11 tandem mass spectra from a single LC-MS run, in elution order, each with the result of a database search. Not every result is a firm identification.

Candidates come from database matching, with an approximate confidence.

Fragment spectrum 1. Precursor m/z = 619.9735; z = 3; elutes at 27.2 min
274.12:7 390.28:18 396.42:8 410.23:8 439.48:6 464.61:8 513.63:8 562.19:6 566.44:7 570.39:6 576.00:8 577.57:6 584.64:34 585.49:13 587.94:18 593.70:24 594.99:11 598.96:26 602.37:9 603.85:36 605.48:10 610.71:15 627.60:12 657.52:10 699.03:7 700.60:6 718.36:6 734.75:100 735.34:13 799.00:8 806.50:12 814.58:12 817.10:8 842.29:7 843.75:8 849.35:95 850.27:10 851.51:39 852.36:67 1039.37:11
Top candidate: (+304.21)-NRDEGSYQVDQSR (confidence 0.45)
Neutral mass: 1856.899 Da
Peaks accounted for:
274.12 7 n/a
390.28 18 y3
396.42 8 n/a
410.23 8 b4++
439.48 6 n/a
464.61 8 n/a
513.63 8 n/a
562.19 6 n/a
566.44 7 n/a
570.39 6 n/a
576.00 8 n/a
577.57 6 n/a
584.64 34 y10++
585.49 13 n/a
587.94 18 n/a
593.70 24 n/a
594.99 11 n/a
598.96 26 n/a
602.37 9 n/a
603.85 36 n/a
605.48 10 n/a
610.71 15 n/a
627.60 12 b8++
657.52 10 n/a
699.03 7 n/a
700.60 6 n/a
718.36 6 n/a
734.75 100 b10++
735.34 13 n/a
799.00 8 b11++
806.50 12 n/a
814.58 12 n/a
817.10 8 n/a
842.29 7 b12++
843.75 8 n/a
849.35 95 n/a
850.27 10 n/a
851.51 39 n/a
852.36 67 n/a
1039.37 11 y9

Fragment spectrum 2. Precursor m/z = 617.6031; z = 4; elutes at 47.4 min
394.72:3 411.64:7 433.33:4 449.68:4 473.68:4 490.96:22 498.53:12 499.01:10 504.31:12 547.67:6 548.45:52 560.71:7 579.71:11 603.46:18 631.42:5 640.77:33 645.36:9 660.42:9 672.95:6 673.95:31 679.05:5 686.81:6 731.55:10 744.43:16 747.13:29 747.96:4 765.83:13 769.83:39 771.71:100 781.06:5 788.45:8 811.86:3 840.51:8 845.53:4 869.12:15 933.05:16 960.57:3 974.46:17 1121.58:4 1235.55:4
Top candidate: no reliable match
Neutral mass: 2466.383 Da

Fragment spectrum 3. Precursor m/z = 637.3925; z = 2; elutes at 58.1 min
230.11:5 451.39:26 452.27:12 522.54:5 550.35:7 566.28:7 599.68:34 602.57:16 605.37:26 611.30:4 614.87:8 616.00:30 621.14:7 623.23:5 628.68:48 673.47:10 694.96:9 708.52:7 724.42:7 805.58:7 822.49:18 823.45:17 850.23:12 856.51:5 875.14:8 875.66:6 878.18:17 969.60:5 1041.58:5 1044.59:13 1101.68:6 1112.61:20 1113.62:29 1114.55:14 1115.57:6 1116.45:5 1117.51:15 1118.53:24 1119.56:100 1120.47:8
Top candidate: unidentified
Neutral mass: 1272.770 Da

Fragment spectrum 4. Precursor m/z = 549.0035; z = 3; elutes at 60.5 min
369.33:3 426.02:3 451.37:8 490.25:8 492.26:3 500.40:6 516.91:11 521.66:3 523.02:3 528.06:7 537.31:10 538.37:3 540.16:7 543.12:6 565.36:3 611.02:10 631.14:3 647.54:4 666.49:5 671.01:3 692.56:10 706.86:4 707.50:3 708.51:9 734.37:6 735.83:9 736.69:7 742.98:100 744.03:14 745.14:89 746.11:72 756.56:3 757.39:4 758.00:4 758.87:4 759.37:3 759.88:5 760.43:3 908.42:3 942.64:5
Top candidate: (+304.21)-K(+304.21)LEQLYSR (confidence 0.55) or (+304.21)-K(+304.21)ELQSLYR (confidence 0.35)
Neutral mass: 1643.989 Da
Peaks accounted for (top candidate):
369.33 3 n/a
426.02 3 n/a
451.37 8 n/a
490.25 8 b3++
492.26 3 n/a
500.40 6 n/a
516.91 11 n/a
521.66 3 n/a
523.02 3 n/a
528.06 7 n/a
537.31 10 n/a
538.37 3 n/a
540.16 7 n/a
543.12 6 n/a
565.36 3 n/a
611.02 10 b5++
631.14 3 n/a
647.54 4 n/a
666.49 5 y5
671.01 3 n/a
692.56 10 b6++
706.86 4 n/a
707.50 3 n/a
708.51 9 n/a
734.37 6 n/a
735.83 9 b7++
736.69 7 n/a
742.98 100 n/a
744.03 14 n/a
745.14 89 n/a
746.11 72 n/a
756.56 3 n/a
757.39 4 n/a
758.00 4 n/a
758.87 4 n/a
759.37 3 n/a
759.88 5 n/a
760.43 3 n/a
908.42 3 y7
942.64 5 n/a

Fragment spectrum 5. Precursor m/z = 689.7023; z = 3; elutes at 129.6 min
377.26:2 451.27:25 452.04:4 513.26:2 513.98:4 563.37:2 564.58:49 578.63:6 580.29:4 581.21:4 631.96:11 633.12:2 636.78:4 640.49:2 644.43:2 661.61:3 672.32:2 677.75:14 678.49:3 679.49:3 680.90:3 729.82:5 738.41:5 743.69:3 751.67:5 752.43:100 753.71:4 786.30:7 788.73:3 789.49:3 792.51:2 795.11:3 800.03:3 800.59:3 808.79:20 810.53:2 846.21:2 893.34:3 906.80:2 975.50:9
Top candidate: (+304.21)-GYFGDMWDNILK(+304.21) (confidence 0.95)
Elemental formula: C84[13C]14H145N17[15N]4O25S | From protein: Fatty-acid amide hydrolase 1 (Faah, O08914) | Protein positions: 525-536 | Neutral mass: 2066.085 Da | Order not fixed by the main ion series: G1-M6, D8-N9
Peaks accounted for:
377.26 2 n/a
451.27 25 y1
452.04 4 n/a
513.26 2 n/a
513.98 4 n/a
563.37 2 n/a
564.58 49 y2
578.63 6 n/a
580.29 4 n/a
581.21 4 n/a
631.96 11 n/a
633.12 2 n/a
636.78 4 n/a
640.49 2 n/a
644.43 2 a3
661.61 3 n/a
672.32 2 n/a
677.75 14 y3
678.49 3 n/a
679.49 3 n/a
680.90 3 n/a
729.82 5 n/a
738.41 5 n/a
743.69 3 n/a
751.67 5 n/a
752.43 100 b10++
753.71 4 n/a
786.30 7 n/a
788.73 3 n/a
789.49 3 n/a
792.51 2 n/a
795.11 3 n/a
800.03 3 n/a
800.59 3 n/a
808.79 20 b11++
810.53 2 n/a
846.21 2 n/a
893.34 3 n/a
906.80 2 y5
975.50 9 b6

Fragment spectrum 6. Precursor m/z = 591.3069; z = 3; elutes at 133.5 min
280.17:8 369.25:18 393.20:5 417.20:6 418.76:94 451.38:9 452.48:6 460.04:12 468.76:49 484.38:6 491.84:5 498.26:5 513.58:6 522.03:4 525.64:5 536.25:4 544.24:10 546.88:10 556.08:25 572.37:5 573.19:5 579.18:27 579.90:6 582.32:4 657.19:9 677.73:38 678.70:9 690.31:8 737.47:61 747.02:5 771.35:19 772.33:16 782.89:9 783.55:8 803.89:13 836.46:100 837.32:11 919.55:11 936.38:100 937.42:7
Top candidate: unidentified
Neutral mass: 1770.899 Da

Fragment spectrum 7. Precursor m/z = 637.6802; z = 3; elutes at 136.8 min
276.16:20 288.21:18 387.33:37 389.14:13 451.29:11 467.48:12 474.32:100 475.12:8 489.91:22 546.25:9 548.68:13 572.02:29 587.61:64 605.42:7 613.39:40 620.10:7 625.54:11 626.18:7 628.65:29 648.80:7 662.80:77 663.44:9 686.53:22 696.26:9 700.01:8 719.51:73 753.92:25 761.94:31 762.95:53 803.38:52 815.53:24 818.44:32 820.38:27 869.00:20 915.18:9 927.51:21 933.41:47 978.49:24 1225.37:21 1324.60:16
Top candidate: unknown
Neutral mass: 1910.019 Da

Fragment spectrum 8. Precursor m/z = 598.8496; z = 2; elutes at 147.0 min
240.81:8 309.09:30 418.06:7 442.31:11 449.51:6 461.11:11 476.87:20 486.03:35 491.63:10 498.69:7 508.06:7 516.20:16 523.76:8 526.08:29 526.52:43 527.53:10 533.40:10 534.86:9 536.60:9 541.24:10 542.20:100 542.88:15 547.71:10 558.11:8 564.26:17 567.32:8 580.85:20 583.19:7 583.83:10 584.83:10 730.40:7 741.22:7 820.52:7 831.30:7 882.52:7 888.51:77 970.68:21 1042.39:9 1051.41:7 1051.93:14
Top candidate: unassigned
Neutral mass: 1195.685 Da

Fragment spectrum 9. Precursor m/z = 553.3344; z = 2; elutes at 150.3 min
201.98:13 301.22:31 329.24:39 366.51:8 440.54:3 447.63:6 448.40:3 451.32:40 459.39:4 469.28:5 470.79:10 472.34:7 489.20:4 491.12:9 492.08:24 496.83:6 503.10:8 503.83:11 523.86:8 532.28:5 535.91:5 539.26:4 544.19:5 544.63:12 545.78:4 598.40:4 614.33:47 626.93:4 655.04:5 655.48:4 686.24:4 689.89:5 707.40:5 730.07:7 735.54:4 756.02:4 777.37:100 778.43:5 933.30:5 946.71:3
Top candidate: unassigned
Neutral mass: 1104.654 Da

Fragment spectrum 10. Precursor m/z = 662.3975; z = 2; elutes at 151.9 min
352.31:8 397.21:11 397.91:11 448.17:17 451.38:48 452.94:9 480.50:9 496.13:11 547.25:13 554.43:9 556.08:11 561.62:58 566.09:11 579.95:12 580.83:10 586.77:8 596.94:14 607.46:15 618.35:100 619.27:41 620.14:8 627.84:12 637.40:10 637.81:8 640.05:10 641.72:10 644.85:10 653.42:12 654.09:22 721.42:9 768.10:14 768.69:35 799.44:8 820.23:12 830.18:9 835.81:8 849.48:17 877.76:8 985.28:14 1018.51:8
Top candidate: none found
Neutral mass: 1322.780 Da

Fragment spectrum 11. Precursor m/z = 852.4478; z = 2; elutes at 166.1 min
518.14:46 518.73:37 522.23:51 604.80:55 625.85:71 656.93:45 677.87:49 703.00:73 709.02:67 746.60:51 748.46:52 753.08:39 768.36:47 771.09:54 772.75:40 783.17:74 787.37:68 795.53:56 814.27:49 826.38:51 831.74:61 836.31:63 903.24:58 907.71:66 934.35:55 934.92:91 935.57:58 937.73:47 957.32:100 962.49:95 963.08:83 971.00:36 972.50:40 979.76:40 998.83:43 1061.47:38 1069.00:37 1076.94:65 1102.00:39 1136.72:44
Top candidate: unidentified
Neutral mass: 1702.881 Da

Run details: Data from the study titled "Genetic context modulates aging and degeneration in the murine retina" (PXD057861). The sample derives from Mus musculus. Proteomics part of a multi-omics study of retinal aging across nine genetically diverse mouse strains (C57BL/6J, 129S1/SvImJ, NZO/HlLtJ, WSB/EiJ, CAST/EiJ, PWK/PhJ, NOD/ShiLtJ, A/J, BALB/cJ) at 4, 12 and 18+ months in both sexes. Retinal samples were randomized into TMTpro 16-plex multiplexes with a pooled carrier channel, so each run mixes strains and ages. Sample conditions: material: retina; mixed conditions: nine mouse strains at 4, 12 and 18 months, both sexes, plus pooled carrier channel. Digestion: trypsin. The instrument in this experiment was Orbitrap Eclipse; ions were fragmented by CID. Expect fragment mass errors of up to 0.5 m/z.